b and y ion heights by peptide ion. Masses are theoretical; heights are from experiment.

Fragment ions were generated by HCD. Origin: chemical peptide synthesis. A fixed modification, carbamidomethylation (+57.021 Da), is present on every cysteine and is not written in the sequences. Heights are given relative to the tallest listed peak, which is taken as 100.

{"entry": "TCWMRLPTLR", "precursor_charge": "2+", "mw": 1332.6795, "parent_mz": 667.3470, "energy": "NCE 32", "peakList": {"175.119": [100, "y1"], "262.086": [46, "b2"], "288.203": [7, "y2"], "389.251": [5, "y3"], "443.768": [7, "y7²⁺"], "448.165": [9, "b3"], "486.303": [37, "y4"], "536.808": [15, "y8²⁺"], "599.388": [22, "y5"], "616.823": [7, "y9²⁺"], "735.307": [19, "b5"], "848.391": [15, "b6"], "1046.491": [14, "b8"], "1159.575": [27, "b9"]}}

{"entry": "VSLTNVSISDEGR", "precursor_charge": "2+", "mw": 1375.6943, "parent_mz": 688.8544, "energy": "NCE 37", "peakList": {"175.119": [9, "y1"], "187.108": [16, "b2"], "232.140": [21, "y2"], "300.192": [2, "b3"], "361.183": [47, "y3"], "401.239": [4, "b4"], "476.210": [7, "y4"], "515.282": [6, "b5"], "563.242": [28, "y5"], "614.351": [2, "b6"], "676.326": [20, "y6"], "763.358": [100, "y7"], "862.427": [28, "y8"], "976.469": [32, "y9"], "1077.517": [29, "y10"], "1190.601": [5, "y11"], "1277.633": [5, "y12"]}}

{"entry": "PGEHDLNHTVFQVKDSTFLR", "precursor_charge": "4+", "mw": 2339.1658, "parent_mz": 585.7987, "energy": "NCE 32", "peakList": {"155.081": [13, "b2"], "175.119": [14, "y1"], "268.609": [3, "b5²⁺"], "284.124": [9, "b3"], "421.183": [6, "b4"], "433.740": [18, "y7²⁺"], "435.271": [8, "y3"], "450.702": [16, "b8²⁺"], "483.274": [6, "y8²⁺"], "501.225": [21, "b9²⁺"], "526.619": [11, "y13³⁺"], "536.210": [20, "b5"], "536.319": [8, "y4"], "550.760": [19, "b10²⁺"], "564.634": [7, "y14³⁺"], "573.281": [3, "b15³⁺"], "602.292": [6, "b16³⁺"], "620.838": [20, "y10²⁺"], "623.351": [42, "y5"], "624.294": [21, "b11²⁺"], "640.671": [5, "y16³⁺"], "649.294": [8, "b6"], "670.372": [24, "y11²⁺"], "686.357": [19, "y17³⁺"], "688.323": [33, "b12²⁺"], "720.896": [29, "y12²⁺"], "729.371": [12, "y18³⁺"], "738.378": [100, "y6"], "748.378": [35, "y19³⁺"], "763.337": [16, "b7"], "789.425": [11, "y13²⁺"], "866.473": [36, "y7"], "960.502": [4, "y16²⁺"], "965.541": [16, "y8"], "1093.600": [8, "y9"], "1240.668": [7, "y10"]}}

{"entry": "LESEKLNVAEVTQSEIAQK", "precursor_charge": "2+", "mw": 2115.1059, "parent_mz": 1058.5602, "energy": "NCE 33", "peakList": {"147.113": [14, "y1"], "243.134": [33, "b2"], "275.171": [22, "y2"], "330.166": [18, "b3"], "346.208": [66, "y3"], "459.209": [24, "b4"], "459.293": [35, "y4"], "557.293": [4, "b10²⁺"], "587.304": [28, "b5"], "588.335": [15, "y5"], "657.351": [5, "b12²⁺"], "675.367": [34, "y6"], "700.388": [68, "b6"], "764.896": [4, "b14²⁺"], "803.426": [14, "y7"], "814.430": [32, "b7"], "829.460": [28, "y15²⁺"], "904.473": [70, "y8"], "913.499": [51, "b8"], "937.497": [25, "y17²⁺"], "984.536": [20, "b9"], "1003.542": [36, "y9"], "1113.579": [19, "b10"], "1132.584": [35, "y10"], "1203.622": [100, "y11"], "1212.647": [23, "b11"], "1302.690": [29, "y12"], "1313.695": [11, "b12"], "1416.733": [53, "y13"], "1441.753": [4, "b13"], "1529.817": [26, "y14"], "1657.828": [4, "b15"]}}

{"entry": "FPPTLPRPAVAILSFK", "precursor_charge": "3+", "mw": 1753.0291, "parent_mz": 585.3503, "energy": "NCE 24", "peakList": {"147.113": [1, "y1"], "245.128": [16, "b2"], "294.181": [1, "y2"], "342.181": [1, "b3"], "381.213": [1, "y3"], "405.237": [1, "b7²⁺"], "443.229": [1, "b4"], "556.313": [1, "b5"], "599.869": [3, "y11²⁺"], "656.411": [1, "y12²⁺"], "706.935": [3, "y13²⁺"], "755.461": [100, "y14²⁺"], "803.988": [3, "y15²⁺"]}}

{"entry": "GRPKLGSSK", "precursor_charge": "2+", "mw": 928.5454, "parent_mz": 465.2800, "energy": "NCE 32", "peakList": {"147.113": [100, "y1"], "214.130": [40, "b2"], "234.145": [31, "y2"], "321.177": [8, "y3"], "358.719": [9, "y7²⁺"], "378.198": [8, "y4"], "392.227": [6, "b8²⁺"], "439.278": [12, "b4"], "491.282": [14, "y5"], "552.362": [12, "b5"], "609.383": [15, "b6"], "696.415": [14, "b7"], "716.430": [39, "y7"], "783.447": [20, "b8"]}}

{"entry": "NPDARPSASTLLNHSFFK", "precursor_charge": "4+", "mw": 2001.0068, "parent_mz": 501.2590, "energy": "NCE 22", "peakList": {"147.113": [6, "y1"], "212.103": [13, "b2"], "390.195": [5, "y6²⁺"], "398.549": [16, "y10³⁺"], "446.737": [20, "y7²⁺"], "483.589": [19, "y13³⁺"], "492.251": [14, "b14³⁺"], "503.279": [27, "y8²⁺"], "528.282": [6, "y4"], "535.623": [4, "y14³⁺"], "553.803": [38, "y9²⁺"], "559.302": [31, "y15³⁺"], "597.319": [46, "y10²⁺"], "597.644": [100, "y16³⁺"], "619.308": [12, "b17³⁺"], "629.995": [75, "y17³⁺"], "632.838": [14, "y11²⁺"], "665.341": [6, "y5"], "724.880": [4, "y13²⁺"], "779.383": [11, "y6"]}}

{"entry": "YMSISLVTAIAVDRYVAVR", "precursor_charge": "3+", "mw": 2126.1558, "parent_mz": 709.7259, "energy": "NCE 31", "peakList": {"175.119": [9, "y1"], "274.187": [14, "y2"], "295.111": [11, "b2"], "382.143": [7, "b3"], "382.232": [4, "y6²⁺"], "581.341": [2, "y10²⁺"], "616.859": [4, "y11²⁺"], "667.383": [14, "y12²⁺"], "716.917": [21, "y13²⁺"], "773.459": [13, "y14²⁺"], "816.975": [65, "y15²⁺"], "873.517": [16, "y16²⁺"], "917.033": [100, "y17²⁺"], "927.495": [2, "b17²⁺"], "982.554": [10, "y18²⁺"]}}

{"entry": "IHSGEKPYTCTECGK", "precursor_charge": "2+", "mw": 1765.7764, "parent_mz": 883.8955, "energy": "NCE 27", "peakList": {"251.150": [51, "b2"], "338.182": [22, "b3"], "364.165": [18, "y3"], "524.246": [31, "b5"], "652.341": [49, "b6"], "758.824": [62, "y13²⁺"], "782.332": [26, "b13²⁺"], "827.353": [49, "y14²⁺"], "1115.450": [100, "y9"], "1243.545": [23, "y10"], "1403.626": [26, "b12"], "1429.609": [22, "y12"], "1516.641": [54, "y13"]}}

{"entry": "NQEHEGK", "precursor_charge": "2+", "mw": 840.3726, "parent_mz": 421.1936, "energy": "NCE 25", "peakList": {"147.113": [8, "y1"], "204.134": [38, "y2"], "235.622": [1, "y4²⁺"], "243.109": [44, "b2"], "300.143": [1, "y5²⁺"], "333.177": [20, "y3"], "364.172": [26, "y6²⁺"], "372.151": [11, "b3"], "470.236": [37, "y4"], "509.210": [10, "b4"], "599.278": [100, "y5"], "638.253": [20, "b5"], "695.274": [7, "b6"], "727.337": [15, "y6"]}}

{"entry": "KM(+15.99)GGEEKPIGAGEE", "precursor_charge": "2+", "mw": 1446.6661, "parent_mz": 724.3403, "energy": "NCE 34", "peakList": {"148.060": [36, "y1"], "276.138": [19, "b2"], "277.103": [9, "y2"], "333.159": [3, "b3"], "334.124": [17, "y3"], "405.162": [8, "y4"], "437.210": [8, "b8²⁺"], "462.183": [32, "y5"], "493.752": [5, "b9²⁺"], "519.223": [9, "b5"], "522.263": [7, "b10²⁺"], "557.782": [15, "b11²⁺"], "575.267": [8, "y6"], "586.292": [8, "b12²⁺"], "648.266": [25, "b6"], "650.814": [21, "b13²⁺"], "672.320": [100, "y7"], "776.361": [29, "b7"], "800.415": [19, "y8"], "873.413": [3, "b8"], "929.457": [8, "y9"], "986.498": [13, "b9"], "1043.519": [7, "b10"], "1058.500": [2, "y10"], "1115.521": [4, "y11"], "1172.543": [36, "y12"], "1319.578": [11, "y13"]}}